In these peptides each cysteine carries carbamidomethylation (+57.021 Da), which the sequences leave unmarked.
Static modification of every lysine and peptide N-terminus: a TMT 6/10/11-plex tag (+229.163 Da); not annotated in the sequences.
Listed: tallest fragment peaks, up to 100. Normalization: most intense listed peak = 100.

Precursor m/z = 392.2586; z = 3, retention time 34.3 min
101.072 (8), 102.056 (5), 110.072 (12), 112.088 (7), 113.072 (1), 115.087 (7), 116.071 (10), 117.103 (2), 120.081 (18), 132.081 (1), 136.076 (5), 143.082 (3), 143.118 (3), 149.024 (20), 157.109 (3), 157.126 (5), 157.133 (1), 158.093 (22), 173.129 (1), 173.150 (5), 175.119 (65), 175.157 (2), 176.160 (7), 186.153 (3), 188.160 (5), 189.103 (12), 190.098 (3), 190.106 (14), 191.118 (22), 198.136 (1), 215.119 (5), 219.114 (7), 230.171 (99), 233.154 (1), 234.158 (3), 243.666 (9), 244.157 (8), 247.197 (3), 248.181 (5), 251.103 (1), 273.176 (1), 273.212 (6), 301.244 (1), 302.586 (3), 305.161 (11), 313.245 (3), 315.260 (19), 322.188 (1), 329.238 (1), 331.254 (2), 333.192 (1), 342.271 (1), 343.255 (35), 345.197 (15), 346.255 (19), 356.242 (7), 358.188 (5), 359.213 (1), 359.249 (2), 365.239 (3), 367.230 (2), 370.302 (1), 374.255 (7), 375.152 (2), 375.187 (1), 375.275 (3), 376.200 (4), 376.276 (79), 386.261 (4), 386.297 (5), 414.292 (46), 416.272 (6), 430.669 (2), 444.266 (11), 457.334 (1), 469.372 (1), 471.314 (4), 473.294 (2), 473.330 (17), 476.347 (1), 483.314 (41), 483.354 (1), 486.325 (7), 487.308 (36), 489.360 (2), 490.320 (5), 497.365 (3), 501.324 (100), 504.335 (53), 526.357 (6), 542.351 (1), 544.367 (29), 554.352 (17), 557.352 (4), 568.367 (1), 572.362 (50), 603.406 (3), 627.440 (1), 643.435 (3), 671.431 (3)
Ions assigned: 376.276 = y1; 504.335 = y2; 603.406 = y3; 343.255 = b1; 414.292 = b2; 501.324 = b3; 572.362 = b4; 671.431 = b5; 359.249 = y1-NH3; 486.325 = y2-H2O; 487.308 = y2-NH3; 244.157 = y2-NH3²⁺; 483.314 = b3-H2O; 554.352 = b4-H2O; 315.260 = a1; 386.297 = a2; 473.330 = a3; 544.367 = a4; 643.435 = a5; 101.072 = imm(Q); 230.171 = cleaved tag
Interpretation: IASAVQK, probable, 95%
Modified residues: only the fixed ones
Molecular formula: C47[13C]8H97N11[15N]2O14
Precursor mass error: +4.5 ppm
Intensity explained: 59%
Backbone bonds with an ion: 6 of 6
From protein: Laminin subunit gamma-1 (Lamc1, P02468)
Stretches of unproven order: none

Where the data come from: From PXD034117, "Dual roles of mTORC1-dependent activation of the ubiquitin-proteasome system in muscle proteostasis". The sample was taken from Mus musculus. Sample conditions: material: skeletal muscle. The proteins were cleaved with trypsin. Analysis was carried out on Q Exactive HF.